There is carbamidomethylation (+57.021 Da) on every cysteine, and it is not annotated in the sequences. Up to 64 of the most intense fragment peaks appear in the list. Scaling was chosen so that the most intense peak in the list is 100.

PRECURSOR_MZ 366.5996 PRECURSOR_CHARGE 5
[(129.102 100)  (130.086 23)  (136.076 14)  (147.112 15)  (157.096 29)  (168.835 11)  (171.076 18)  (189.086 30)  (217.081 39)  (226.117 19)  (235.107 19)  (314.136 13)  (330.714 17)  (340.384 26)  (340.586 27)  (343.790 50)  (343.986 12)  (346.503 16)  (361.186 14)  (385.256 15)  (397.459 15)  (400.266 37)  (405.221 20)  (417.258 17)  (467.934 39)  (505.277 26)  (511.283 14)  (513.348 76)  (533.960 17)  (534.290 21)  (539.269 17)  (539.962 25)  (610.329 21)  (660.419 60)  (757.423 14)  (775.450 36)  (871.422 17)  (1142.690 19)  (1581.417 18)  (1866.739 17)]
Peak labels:
147.112: y1 +K
400.266: y3 +RP
513.348: y4 +I
660.419: y5 +F
330.714: y5++
775.450: y6 +D
467.934: y11+++
539.962: y13+++ +SE
343.790: y14^5 +P
129.102: y1-H2O
130.086: y1-NH3
757.423: y6-H2O
610.329: precursor+++
314.136: int. PSE
417.258: int. FIR
Hits:
* GGPSEVRENKDFIRPK - 90%
Source protein: Serine/threonine-protein kinase DCLK1 (Dclk1, Q9JLM8) | Species: Mus musculus | Precursor neutral mass: 1827.962 Da

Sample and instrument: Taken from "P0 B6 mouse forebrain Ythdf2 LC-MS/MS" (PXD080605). The biological material was derived from Mus musculus. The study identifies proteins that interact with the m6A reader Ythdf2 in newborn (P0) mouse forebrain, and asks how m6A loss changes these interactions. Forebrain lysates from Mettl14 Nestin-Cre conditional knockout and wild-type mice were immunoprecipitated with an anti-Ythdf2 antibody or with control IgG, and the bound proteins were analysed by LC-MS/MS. Sample details: strain: C57BL/6; material: forebrain; time: postnatal day 0; genotype: wild type; treatment: Ythdf2 antibody pull-down; extract: co-immunoprecipitation, in-gel digest. Protein digestion was performed with trypsin. Acquisition: HCD on Q Exactive Plus.